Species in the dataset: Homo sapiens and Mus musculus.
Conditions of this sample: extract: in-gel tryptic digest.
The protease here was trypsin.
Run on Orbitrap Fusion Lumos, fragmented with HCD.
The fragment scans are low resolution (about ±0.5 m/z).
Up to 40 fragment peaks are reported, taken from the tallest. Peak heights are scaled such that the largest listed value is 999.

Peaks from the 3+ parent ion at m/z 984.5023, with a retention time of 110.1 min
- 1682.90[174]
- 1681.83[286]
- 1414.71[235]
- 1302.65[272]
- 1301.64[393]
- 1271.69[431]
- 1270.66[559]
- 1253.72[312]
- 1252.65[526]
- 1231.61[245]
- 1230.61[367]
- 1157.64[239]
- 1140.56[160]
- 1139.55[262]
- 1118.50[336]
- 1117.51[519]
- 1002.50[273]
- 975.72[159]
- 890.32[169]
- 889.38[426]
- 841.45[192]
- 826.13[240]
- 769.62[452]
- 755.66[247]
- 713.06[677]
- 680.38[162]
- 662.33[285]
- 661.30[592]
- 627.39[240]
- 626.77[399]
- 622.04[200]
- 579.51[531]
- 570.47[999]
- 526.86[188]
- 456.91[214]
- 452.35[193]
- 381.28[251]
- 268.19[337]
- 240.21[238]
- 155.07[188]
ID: [-17.0265]-QVASHVGLHSASIPGILALDLC[+125.0477]PSDTNK
How sure: 90%
Chemical formula: C129H207N35O42S
Calculated mass: 2950.4859 Da
Explained intensity: 70%
Cleavages seen: 10 of 27
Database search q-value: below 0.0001
Neutral mass: 2950.485 Da
Order taken from the database: Q1-S12, P14-G15, P23-K28
Annotation:
- 1682.90[174] y15 isotope
- 1681.83[286] y15
- 1414.71[235] y12
- 1302.65[272] y11 isotope
- 1301.64[393] y11
- 1271.69[431] b13 isotope
- 1270.66[559] b13
- 1253.72[312] b13-H2O isotope
- 1252.65[526] b13-H2O
- 1231.61[245] y10 isotope
- 1230.61[367] y10
- 1157.64[239] b12
- 1140.56[160] ?
- 1139.55[262] b12-H2O
- 1118.50[336] y9 isotope
- 1117.51[519] y9
- 1002.50[273] y8
- 975.72[159] b20^2+
- 890.32[169] y7 isotope
- 889.38[426] y7
- 841.45[192] y15^2+
- 826.13[240] b17^2+
- 769.62[452] b16^2+
- 755.66[247] ?
- 713.06[677] b15^2+
- 680.38[162] ?
- 662.33[285] ?
- 661.30[592] y6
- 627.39[240] ?
- 626.77[399] ?
- 622.04[200] ?
- 579.51[531] b12^2+
- 570.47[999] ?
- 526.86[188] b11-H2O^2+
- 456.91[214] b9^2+ or b14^3+
- 452.35[193] ?
- 381.28[251] ?
- 268.19[337] ?
- 240.21[238] ?
- 155.07[188] ?